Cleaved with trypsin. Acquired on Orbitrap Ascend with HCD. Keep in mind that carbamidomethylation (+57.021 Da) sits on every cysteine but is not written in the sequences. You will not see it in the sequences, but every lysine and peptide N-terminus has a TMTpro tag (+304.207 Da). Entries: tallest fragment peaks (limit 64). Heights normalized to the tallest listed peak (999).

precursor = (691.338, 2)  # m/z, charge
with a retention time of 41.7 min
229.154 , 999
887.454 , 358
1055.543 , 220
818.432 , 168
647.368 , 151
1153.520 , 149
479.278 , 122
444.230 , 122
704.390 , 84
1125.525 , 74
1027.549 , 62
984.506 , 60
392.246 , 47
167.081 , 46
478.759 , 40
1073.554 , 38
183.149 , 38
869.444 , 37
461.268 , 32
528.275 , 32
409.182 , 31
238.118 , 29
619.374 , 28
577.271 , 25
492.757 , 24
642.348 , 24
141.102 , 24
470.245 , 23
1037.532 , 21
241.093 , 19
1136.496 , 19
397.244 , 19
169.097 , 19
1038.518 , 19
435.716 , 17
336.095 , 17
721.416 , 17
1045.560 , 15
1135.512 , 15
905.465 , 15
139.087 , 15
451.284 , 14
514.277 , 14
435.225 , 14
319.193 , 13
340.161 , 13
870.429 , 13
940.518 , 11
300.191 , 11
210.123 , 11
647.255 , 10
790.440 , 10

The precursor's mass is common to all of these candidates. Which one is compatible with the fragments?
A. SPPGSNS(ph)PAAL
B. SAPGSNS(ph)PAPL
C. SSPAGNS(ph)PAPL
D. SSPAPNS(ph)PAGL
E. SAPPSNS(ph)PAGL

C; SSPAGNS(ph)PAPL.

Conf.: near certain, 99%
Annotated peaks: 229.15 y_2, 887.45 b_7-H3PO4, 1055.54 b_9-H3PO4, 818.43 b_6, 647.37 b_4, 1153.52 b_9, 479.28 b_2, 704.39 b_5, 1125.53 a_9, 984.51 b_8-H3PO4, 392.25 b_1, 461.27 b_2-H2O, 619.37 a_4, 642.35 precursor-H3PO4^2, 141.10 int(PA-CO), 1136.50 b_9-NH3, 397.24 y_4, 169.10 int(PA), 336.10 int(S(ph)PA), 1135.51 b_9-H2O, 451.28 a_2, 340.16 int(PAGN), 300.19 y_3, 790.44 a_6